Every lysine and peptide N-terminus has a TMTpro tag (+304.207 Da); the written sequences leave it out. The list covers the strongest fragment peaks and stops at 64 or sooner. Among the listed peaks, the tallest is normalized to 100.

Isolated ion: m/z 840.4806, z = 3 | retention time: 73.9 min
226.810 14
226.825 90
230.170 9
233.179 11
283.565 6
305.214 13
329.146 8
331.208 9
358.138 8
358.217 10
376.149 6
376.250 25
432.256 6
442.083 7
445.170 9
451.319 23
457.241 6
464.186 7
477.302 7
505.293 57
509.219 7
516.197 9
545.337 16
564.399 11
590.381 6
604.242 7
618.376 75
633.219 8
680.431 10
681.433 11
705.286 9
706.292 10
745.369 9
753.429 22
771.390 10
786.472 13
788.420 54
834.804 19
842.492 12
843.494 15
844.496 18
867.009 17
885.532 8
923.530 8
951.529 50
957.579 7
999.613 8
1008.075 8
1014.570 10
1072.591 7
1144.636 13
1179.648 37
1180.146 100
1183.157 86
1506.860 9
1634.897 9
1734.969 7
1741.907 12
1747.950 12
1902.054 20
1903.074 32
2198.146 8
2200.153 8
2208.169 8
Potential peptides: {"AEIPAVEGLKDNELTVGR": "secure"}
Modified residues: only the fixed ones | Formula: C98[13C]14H189N25[15N]4O35 | Calculated monoisotopic mass: 2518.4252 Da | Intensity explained: 40% | Bonds covered: 12 of 17 | Protein: Uncharacterized protein (Bd2795, Q6MJI2) | Location: 8-25 | Taxon: Bdellovibrio bacteriovorus | Precursor neutral mass: 2518.420 Da
Peak labels: {"331.208": "y3+", "432.256": "y4+", "545.337": "y5+", "788.420": "y7+", "753.429": "y11++", "1634.897": "y12+", "1902.054": "y15+", "951.529": "y15++", "1008.075": "y16++", "1072.591": "y17++", "376.250": "b1+", "505.293": "b2+", "618.376": "b3+", "786.472": "b5+", "885.532": "b6+", "1014.570": "b7+", "923.530": "b12++", "1144.636": "b16++", "771.390": "y7-NH3+", "477.302": "a2+", "590.381": "a3+", "834.804": "parent-NH3+++", "305.214": "cleaved tag"}

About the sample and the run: Sample origin: Bdellovibrio bacteriovorus HD100. Experimental condition: strain: HD100 and K-12 MG1655; material: cell pellet; genotype: wild type; medium: Ca/HEPES buffer. Protein cleavage by trypsin. The mass spectrometer was Orbitrap Fusion Lumos.